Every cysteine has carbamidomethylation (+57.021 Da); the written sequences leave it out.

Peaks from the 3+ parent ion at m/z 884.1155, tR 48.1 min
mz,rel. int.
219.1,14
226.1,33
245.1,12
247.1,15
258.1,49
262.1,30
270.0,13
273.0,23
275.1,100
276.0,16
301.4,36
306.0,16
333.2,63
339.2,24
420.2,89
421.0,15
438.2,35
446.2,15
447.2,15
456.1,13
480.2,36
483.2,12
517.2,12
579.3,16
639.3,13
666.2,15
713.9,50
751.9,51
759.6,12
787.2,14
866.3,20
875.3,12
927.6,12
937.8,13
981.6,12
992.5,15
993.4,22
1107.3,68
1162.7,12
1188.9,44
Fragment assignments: 262.1 -> y2+ | 333.2 -> y3+ | 446.2 -> y4+ | 579.3 -> y11++ | 713.9 -> y13++ | 1107.3 -> y20++ | 1188.9 -> y21++ | 275.1 -> b2+ | 438.2 -> b3+ | 245.1 -> y2-NH3+ | 420.2 -> b3-H2O+ | 992.5 -> b8-H2O+ | 993.4 -> b8-NH3+ | 247.1 -> a2+ | 517.2 -> y5+ or b4-H2O+ | 421.0 -> b3-H2O+ iso1
Peptide call: HHYPQISFVDIRPADDIEAIADK
Posterior probability: 90%
Other candidates: n/a
Molecular formula: C119H180N32O37; Precursor mass error: +2.2 ppm; Backbone bonds with an ion: 7 of 22; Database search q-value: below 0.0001; Protein match: Polyketide synthase PksM (pksM, P40872); Organism: Bacillus subtilis; Observed mass: 2649.325 Da; Order taken from the database: P4-D10, I11-R12, P13-A19, D22-K23

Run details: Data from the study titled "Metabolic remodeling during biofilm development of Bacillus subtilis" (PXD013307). Sample source (organism): Bacillus subtilis subsp. subtilis NCIB 3610 = ATCC 6051 = DSM 10. The sample: strain: NCIB 3610; material: pellicle biofilm cells; time: 32 h. Digestion of the proteins employed trypsin. Fragmented using HCD. Fragment m/z values are accurate only to about 0.5.